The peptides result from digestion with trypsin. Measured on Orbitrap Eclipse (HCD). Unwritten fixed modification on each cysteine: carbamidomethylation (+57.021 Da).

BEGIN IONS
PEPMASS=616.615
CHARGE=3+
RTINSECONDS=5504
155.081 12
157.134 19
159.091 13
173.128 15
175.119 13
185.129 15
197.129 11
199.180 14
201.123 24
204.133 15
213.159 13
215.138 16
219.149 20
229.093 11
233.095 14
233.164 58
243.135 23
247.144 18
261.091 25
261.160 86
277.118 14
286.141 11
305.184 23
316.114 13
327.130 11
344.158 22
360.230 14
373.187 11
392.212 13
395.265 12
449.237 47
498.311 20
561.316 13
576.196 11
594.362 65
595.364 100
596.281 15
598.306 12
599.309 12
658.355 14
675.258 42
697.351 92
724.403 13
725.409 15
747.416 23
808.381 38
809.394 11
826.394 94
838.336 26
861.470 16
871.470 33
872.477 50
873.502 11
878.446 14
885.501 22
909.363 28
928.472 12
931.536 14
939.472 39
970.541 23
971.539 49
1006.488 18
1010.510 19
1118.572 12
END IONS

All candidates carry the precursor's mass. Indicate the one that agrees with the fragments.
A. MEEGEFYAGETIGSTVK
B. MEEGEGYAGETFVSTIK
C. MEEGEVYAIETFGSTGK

MEEGEVYAIETFGSTGK (C). Matched b and y ions: 2 for A, 2 for B and 13 for C.

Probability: 0.99
Peaks accounted for:
y_2: 204.133
y_3: 305.184
y_4: 392.212
y_5: 449.237
y_7: 697.351
y_8: 826.394
y_9: 939.472
y_10: 1010.510
b_2: 261.091
b_5: 576.196
b_6: 675.258
b_7: 838.336
b_8: 909.363
y_8-H2O: 808.381
a_2: 233.095
int(GEV): 286.141
int(EEG): 316.114